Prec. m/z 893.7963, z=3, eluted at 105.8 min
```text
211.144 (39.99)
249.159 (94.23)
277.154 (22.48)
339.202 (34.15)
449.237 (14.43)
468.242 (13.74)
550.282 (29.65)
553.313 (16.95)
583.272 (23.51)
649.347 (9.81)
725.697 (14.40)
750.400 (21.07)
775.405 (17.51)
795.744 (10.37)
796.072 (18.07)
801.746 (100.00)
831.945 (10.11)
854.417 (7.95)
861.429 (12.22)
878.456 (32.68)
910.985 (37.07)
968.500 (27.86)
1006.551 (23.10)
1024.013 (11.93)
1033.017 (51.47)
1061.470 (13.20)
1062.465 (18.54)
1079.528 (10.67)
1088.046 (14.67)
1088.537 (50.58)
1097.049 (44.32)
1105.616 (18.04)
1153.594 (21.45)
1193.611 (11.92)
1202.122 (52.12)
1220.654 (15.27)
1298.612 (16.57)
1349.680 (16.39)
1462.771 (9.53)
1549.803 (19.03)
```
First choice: YIPLQEDGTLSLEDVKQTVTSNTK
Confidence: 0.99
Competing matches: none in contention
Explained intensity: 89%; From protein: Cysteine desulfurase (BATR1942_14260, A0ABM5M154); Species: Bacillus atrophaeus
Peak assignments:
```text
211.144 (39.99) internal-IP
249.159 (94.23) a2
277.154 (22.48) b2
339.202 (34.15) internal-PLQ
449.237 (14.43) y4
468.242 (13.74) internal-PLQE
550.282 (29.65) y5
553.313 (16.95) y10²⁺
583.272 (23.51) internal-PLQED
649.347 (9.81) y6
725.697 (14.40) ?
750.400 (21.07) y7
775.405 (17.51) y14²⁺
795.744 (10.37) ?
796.072 (18.07) ?
801.746 (100.00) y22³⁺
831.945 (10.11) y15²⁺
854.417 (7.95) ?
861.429 (12.22) y8-NH3
878.456 (32.68) y8
910.985 (37.07) y17²⁺
968.500 (27.86) y18²⁺
1006.551 (23.10) y9
1024.013 (11.93) y19-H2O²⁺
1033.017 (51.47) y19²⁺
1061.470 (13.20) ?
1062.465 (18.54) ?
1079.528 (10.67) ?
1088.046 (14.67) y20-H2O²⁺
1088.537 (50.58) y20-NH3²⁺
1097.049 (44.32) y20²⁺
1105.616 (18.04) y10
1153.594 (21.45) y21²⁺
1193.611 (11.92) y22-NH3²⁺
1202.122 (52.12) y22²⁺
1220.654 (15.27) y11
1298.612 (16.57) ?
1349.680 (16.39) y12
1462.771 (9.53) y13
1549.803 (19.03) y14
```

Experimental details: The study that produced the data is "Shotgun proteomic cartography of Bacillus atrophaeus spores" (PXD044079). Species: Bacillus atrophaeus ATCC 9372. The proteins underwent trypsin digestion. Recorded on Q Exactive HF.